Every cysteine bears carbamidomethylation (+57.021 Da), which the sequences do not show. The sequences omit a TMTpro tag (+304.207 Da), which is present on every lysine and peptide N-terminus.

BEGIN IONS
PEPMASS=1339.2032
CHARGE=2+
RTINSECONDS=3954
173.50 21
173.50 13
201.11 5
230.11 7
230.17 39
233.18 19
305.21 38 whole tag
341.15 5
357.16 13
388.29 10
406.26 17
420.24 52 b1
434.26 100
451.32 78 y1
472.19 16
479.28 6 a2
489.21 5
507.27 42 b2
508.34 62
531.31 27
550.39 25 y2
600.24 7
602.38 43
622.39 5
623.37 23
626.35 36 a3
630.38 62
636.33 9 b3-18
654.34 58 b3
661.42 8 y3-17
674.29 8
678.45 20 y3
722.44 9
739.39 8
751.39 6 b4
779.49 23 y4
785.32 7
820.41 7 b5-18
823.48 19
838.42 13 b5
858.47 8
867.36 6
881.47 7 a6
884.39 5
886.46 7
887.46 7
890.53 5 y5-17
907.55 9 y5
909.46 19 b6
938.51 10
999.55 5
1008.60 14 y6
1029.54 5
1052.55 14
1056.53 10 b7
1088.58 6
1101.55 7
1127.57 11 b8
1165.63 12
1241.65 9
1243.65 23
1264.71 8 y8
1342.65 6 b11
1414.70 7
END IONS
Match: DSFPSAFASGAAQQTQTQVK
Confidence: almost certain
Modifications: only the fixed ones | Mass error: -3.2 ppm | Bond coverage: 16 of 19 | Protein match: Synergin gamma (Synrg, Q9JKC9) | Location: 684-703 | Taxon: Rattus norvegicus | Order not fixed by the main ion series: S9-A11
Likely interfering peptide: EPVPMQDQGQVLNDTVDGK, 2+, precursor 1339.70. Ions: 508.34 is y2 | 531.31 is b2 | 623.37 is y3 | 630.38 is b3 | 722.44 is y4 | 823.48 is y5 | 858.47 is b5 | 938.51 is y6 | 1052.55 is y7 | 1101.55 is b7 | 1165.63 is y8 | 1414.70 is b10

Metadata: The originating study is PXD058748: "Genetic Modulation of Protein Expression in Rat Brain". The sample analysed here came from Rattus norvegicus. Experimental condition: material: whole brain. Digestion: trypsin. MS2 spectra: HCD, acquired on Orbitrap Fusion.